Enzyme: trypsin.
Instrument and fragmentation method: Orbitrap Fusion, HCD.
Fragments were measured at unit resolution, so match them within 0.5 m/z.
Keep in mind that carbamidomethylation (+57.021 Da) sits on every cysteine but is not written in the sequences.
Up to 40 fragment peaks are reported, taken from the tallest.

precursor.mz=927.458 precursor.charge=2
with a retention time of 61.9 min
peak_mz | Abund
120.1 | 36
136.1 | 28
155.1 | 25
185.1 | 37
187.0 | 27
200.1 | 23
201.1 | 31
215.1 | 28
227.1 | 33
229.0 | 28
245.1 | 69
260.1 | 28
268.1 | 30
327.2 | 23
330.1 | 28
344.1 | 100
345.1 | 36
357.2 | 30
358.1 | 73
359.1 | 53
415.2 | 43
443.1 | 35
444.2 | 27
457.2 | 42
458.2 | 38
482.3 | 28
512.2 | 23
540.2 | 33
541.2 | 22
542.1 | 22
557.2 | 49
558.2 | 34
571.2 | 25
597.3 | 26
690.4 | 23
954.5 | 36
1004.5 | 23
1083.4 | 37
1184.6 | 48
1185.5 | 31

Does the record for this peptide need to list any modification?
Modified: yes (a heavy SILAC label on K16).

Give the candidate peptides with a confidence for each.
IDDVNITELEDDDVLK[+8.0142]
Match probability: 0.99

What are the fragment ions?
344.1 b3
557.2 b5
1184.6 y10
415.2 a4
1083.4 y9
954.5 y8
443.1 b4
540.2 b5-17
1185.5 y10 M+1
201.1 a2
268.1 y2
482.3 y4
229.0 b2
597.3 y5
155.1 y1
542.1 y9^2

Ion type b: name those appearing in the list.
b2, b3, b4 and b5.

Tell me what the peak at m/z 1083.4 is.
At m/z 1083.4: y9, corresponding to the last 9 residues (ELEDDDVLK), charge 1+.